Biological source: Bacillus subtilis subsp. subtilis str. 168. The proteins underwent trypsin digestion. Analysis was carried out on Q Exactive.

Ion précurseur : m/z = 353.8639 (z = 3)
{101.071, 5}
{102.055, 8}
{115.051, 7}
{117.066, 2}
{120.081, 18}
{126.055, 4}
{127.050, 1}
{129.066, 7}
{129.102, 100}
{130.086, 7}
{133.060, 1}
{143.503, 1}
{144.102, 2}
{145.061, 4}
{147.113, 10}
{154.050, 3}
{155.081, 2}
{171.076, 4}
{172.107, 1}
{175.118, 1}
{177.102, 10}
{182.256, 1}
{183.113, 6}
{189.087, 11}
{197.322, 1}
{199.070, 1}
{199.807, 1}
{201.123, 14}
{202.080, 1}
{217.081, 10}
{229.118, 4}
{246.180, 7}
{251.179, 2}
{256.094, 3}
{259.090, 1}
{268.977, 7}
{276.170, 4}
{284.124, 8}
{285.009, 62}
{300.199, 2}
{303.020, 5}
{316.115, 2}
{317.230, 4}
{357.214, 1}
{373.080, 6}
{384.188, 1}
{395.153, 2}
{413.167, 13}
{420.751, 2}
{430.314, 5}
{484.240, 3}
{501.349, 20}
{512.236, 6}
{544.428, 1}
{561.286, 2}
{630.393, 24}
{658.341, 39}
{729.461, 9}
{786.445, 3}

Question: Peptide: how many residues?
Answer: It contains 10 residues.

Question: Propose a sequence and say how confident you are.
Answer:
1) GGSEVEALR(me)K - 0.90

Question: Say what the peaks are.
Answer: 102.055 immonium E, 115.051 b2, 129.102 y1-H2O, 130.086 y1-NH3, 147.113 y1, 202.080 b3, 251.179 y4++, 300.199 y2-NH3, 317.230 y2, 420.751 y7-H2O++, 430.314 y3, 501.349 y4, 630.393 y5, 729.461 y6

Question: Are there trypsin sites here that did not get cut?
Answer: No site was missed.

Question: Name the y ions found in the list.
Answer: y1, y2, y3, y4, y5 and y6.